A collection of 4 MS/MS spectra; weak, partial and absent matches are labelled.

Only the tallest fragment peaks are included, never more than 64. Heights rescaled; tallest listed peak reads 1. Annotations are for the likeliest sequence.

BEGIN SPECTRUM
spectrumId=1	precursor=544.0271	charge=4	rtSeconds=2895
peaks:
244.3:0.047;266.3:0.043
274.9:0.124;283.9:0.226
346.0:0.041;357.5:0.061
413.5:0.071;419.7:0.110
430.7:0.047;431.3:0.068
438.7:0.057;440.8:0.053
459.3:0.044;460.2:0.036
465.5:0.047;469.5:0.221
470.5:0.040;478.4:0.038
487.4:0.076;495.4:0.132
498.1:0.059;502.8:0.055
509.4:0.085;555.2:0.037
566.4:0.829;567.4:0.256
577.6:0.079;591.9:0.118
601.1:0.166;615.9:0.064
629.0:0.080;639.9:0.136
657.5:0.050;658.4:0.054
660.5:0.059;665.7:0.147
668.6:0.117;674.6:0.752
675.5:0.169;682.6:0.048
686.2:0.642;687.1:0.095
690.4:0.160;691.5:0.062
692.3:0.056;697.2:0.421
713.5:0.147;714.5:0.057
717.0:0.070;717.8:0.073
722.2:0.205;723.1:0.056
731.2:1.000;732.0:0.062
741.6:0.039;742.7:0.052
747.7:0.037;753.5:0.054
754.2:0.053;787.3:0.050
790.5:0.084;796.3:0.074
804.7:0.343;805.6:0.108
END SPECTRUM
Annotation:
| m/z | ion |
|---|---|
| 244.3 | y2 |
| 283.9 | y5^2+ |
| 419.7 | y11^3+ |
| 469.5 | y4 |
| 470.5 | y4 isotope |
| 495.4 | y14^3+ |
| 566.4 | y5 |
| 567.4 | y5 isotope |
| 591.9 | b12-18^2+ |
| 601.1 | b12^2+ |
| 629.0 | y11^2+ |
| 657.5 | y12^2+ |
| 674.6 | b13^2+ |
| 686.2 | y13^2+ |
| 690.4 | b6 |
| 691.5 | b6 isotope |
| 713.5 | y6 |
| 714.5 | y6 isotope |
| 722.2 | b14-18^2+ |
| 731.2 | b14^2+ |
| 804.7 | b15^2+ |
Match: C(cam)PAPELLGGPSVFLFPPKPK with a sodium ion in place of a proton (+21.982 Da); the site is not settled (probable)

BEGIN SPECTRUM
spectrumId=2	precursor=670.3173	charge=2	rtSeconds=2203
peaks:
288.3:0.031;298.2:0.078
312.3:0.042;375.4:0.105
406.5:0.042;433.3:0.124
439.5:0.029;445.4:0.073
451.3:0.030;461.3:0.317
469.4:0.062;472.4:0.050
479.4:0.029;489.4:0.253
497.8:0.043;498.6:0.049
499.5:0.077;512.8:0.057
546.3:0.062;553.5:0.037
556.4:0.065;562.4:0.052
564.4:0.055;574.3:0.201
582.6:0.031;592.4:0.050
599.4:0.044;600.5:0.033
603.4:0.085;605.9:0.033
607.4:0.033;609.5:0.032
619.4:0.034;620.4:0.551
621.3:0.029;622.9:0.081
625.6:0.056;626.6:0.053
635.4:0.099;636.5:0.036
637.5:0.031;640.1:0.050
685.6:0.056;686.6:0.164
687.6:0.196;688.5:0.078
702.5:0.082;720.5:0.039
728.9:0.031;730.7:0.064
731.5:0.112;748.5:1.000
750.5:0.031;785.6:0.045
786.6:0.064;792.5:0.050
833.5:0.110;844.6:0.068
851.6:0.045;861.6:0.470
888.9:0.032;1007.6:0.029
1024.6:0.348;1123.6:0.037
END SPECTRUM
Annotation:
| m/z | ion |
|---|---|
| 298.2 | b3-18 |
| 375.4 | y3 |
| 451.3 | a4 |
| 461.3 | b4-18 |
| 472.4 | y4-17 |
| 479.4 | b4 |
| 489.4 | y4 |
| 512.8 | y8^2+ |
| 562.4 | y9^2+ |
| 574.3 | b5-18 |
| 592.4 | b5 |
| 603.4 | y5-17 |
| 620.4 | y5 |
| 621.3 | y5 isotope |
| 702.5 | b6-18 |
| 720.5 | b6 |
| 748.5 | y6 |
| 833.5 | b7-18 |
| 844.6 | y7-17 |
| 851.6 | b7 |
| 861.6 | y7 |
| 1007.6 | y8-17 |
| 1024.6 | y8 |
| 1123.6 | y9 |
Match: N(deam)TVYLQMNSLR (secure)

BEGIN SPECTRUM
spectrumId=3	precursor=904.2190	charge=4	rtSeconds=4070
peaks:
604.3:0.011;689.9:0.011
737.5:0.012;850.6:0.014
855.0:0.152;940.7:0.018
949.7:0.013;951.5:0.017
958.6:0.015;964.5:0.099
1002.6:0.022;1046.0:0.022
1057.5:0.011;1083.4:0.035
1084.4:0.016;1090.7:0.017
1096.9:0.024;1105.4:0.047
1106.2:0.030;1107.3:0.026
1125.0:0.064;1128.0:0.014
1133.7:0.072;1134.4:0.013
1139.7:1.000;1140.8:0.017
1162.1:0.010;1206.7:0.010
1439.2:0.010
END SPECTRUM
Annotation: -
Match: AKPALEDLRQGLLPVLESFKVSFLSALEEYTK plus a sodium ion in place of a proton (+21.982 Da), site not determined (uncertain)

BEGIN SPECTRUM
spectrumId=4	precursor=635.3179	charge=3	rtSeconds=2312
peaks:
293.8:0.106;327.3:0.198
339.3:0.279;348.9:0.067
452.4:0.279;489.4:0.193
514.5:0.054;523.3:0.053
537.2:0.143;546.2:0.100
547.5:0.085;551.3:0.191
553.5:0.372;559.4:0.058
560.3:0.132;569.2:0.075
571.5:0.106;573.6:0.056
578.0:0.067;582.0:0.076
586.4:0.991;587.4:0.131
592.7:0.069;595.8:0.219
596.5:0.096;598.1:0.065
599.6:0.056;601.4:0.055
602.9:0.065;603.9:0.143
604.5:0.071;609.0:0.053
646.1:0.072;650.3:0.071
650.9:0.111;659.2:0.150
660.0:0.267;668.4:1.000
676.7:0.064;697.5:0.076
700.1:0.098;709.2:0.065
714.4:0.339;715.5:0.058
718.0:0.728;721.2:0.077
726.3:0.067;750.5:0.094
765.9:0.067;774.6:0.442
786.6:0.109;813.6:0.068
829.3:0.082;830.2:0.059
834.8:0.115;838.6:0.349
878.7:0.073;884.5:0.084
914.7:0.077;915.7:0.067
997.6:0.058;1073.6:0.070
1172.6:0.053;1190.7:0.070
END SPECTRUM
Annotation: -
Match: no reliable match

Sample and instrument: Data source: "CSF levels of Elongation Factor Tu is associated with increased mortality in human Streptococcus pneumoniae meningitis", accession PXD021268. This one is from Homo sapiens. Protease for the digest: trypsin. Fragment spectra were generated by CID and measured on LTQ Orbitrap. Expect fragment mass errors of up to 0.5 m/z.